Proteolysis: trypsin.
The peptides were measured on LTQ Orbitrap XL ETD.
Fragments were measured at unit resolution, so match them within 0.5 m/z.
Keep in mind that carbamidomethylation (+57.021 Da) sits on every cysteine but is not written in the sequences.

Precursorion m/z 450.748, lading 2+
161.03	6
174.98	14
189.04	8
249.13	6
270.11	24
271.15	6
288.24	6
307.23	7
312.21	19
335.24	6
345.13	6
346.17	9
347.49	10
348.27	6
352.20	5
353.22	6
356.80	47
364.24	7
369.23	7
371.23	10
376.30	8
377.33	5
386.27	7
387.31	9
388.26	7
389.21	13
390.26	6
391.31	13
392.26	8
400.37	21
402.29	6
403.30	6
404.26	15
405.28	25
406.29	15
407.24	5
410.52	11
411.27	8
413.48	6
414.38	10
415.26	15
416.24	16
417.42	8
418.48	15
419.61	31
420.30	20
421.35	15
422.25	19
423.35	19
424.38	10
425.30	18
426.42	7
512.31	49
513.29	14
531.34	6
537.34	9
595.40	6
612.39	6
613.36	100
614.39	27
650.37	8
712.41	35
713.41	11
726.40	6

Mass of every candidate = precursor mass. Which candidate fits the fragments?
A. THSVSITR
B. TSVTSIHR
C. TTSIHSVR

(B)
Looking at matched b and y ions, we get 7 for A, 13 for B and 4 for C.

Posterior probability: 99%
Ion assignments: 312.21 -> y2; 425.30 -> y3; 512.31 -> y4; 613.36 -> y5; 307.23 -> y5++; 712.41 -> y6; 356.80 -> y6++; 400.37 -> y7++; 189.04 -> b2; 288.24 -> b3; 389.21 -> b4; 726.40 -> b7; 595.40 -> y5-H2O; 270.11 -> b3-H2O; 371.23 -> b4-H2O; 161.03 -> a2; 426.42 -> y3 iso1; 513.29 -> y4 iso1; 614.39 -> y5 iso1; 713.41 -> y6 iso1